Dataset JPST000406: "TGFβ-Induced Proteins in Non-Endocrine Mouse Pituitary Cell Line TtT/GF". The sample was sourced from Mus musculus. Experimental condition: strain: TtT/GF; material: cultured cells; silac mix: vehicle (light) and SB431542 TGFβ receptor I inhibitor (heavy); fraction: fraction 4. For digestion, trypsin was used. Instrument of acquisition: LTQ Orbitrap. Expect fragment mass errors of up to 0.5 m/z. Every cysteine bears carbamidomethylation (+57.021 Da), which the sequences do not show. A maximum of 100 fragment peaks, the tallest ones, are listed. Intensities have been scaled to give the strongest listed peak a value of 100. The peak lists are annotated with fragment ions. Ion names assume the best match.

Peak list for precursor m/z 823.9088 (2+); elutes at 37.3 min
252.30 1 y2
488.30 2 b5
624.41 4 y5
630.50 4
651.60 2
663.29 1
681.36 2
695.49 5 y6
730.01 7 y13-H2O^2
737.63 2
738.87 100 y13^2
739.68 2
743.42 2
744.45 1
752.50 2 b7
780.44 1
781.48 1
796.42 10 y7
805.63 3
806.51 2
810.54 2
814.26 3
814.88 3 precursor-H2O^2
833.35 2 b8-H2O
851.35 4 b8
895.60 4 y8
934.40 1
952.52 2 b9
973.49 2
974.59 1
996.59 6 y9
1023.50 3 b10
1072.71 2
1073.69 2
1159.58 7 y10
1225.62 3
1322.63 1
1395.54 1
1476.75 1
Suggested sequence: VAPGYYTVTAEQDAR[Label:13C(6)]
ID confidence: secure
PTMs: a heavy SILAC label on R15
Theoretical neutral mass: 1645.8043 Da
Precursor mass error: -0.8 ppm
Intensity explained: 79%
Bond coverage: 8 of 14
Protein: Integrin beta-4 (Itgb4, A2A863)
Protein positions: 918-932
Observed mass: 1645.803 Da
Order not fixed by the main ion series: V1-A2, P3-Y5, E11-D13, A14-R15